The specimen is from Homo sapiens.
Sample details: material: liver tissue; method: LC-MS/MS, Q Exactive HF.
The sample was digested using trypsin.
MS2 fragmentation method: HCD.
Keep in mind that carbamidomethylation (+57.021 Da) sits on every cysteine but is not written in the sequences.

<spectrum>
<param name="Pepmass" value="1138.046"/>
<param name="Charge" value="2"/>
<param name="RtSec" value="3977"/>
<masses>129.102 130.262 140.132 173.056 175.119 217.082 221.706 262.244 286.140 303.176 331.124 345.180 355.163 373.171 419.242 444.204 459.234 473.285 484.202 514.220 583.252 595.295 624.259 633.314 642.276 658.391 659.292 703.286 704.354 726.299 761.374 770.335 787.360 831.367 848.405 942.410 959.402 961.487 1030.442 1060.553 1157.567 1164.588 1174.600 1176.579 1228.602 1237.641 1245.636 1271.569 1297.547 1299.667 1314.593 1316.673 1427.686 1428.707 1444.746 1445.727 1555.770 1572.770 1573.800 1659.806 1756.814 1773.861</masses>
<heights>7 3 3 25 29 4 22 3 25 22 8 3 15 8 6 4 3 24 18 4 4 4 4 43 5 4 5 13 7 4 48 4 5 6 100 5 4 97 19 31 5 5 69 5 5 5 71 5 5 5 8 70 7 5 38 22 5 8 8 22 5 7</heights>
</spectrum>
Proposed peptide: (carb)-ELSENSQQAANVLSGACGLQR
Conf.: very strong, 99%
Monoisotopic mass: 2274.0659 Da
From protein: Acyl-coenzyme A synthetase ACSM2A, mitochondrial (ACSM2A, Q08AH3)
Peak labels:
173.06 b1
175.12 y1
217.08 SE internal
286.14 b2
303.18 y2
331.12 SEN internal
345.18 a3
355.16 b3-H2O
373.17 b3
473.29 y4
484.20 b4-H2O
633.31 y5
703.29 b6
704.35 y6
761.37 y7
831.37 y8-NH3
848.41 y8
959.40 b8
961.49 y9
1030.44 b9
1060.55 y10
1157.57 y11-NH3
1174.60 y11
1228.60 y12-NH3
1245.64 y12
1314.59 b12
1316.67 y13
1427.69 b13
1444.75 y14
1555.77 y15-NH3
1572.77 y15
1659.81 y16
1773.86 y17